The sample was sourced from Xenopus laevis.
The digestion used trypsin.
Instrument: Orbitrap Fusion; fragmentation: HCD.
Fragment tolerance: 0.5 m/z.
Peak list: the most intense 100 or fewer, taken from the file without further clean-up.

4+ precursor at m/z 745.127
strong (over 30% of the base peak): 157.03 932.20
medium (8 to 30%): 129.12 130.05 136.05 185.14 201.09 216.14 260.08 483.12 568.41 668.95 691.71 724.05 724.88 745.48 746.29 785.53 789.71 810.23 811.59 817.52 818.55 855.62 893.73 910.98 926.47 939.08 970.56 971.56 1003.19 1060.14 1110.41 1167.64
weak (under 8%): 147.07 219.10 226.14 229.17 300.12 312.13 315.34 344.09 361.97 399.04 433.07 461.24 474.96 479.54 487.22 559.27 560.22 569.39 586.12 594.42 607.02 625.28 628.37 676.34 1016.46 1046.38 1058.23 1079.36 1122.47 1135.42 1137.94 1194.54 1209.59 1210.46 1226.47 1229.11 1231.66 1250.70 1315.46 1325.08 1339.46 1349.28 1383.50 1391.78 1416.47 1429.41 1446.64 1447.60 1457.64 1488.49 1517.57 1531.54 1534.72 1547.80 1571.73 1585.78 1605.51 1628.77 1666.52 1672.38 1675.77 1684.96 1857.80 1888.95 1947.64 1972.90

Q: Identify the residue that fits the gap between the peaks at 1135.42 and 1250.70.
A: Here the gap is 115.28, a match for aspartate (D) with its residue mass of 115.03.

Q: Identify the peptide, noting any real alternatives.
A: ALDDMVNTLKEISTPVDTNDRELM(ox)LK (99%)

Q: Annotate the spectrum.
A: 129.12 y1-H2O, 147.07 y1, 157.03 a2, 185.14 b2, 260.08 y2, 300.12 b3, 568.41 y9++, 724.05 y12++, 811.59 y21+++, 855.62 b16-H2O++, 893.73 y23+++, 932.20 y24+++, 939.08 y16++, 1003.19 y17++, 1016.46 y8-H2O, 1110.41 y19++, 1135.42 y9, 1250.70 y10, 1446.64 y12, 1547.80 y13, 1628.77 b15

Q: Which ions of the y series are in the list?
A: y1, y2, y9, y10, y12, y13, y16, y17, y19, y21, y23 and y24.

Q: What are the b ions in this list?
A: b2, b3 and b15.

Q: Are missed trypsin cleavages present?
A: Yes: after K10 and R21 (2 in all).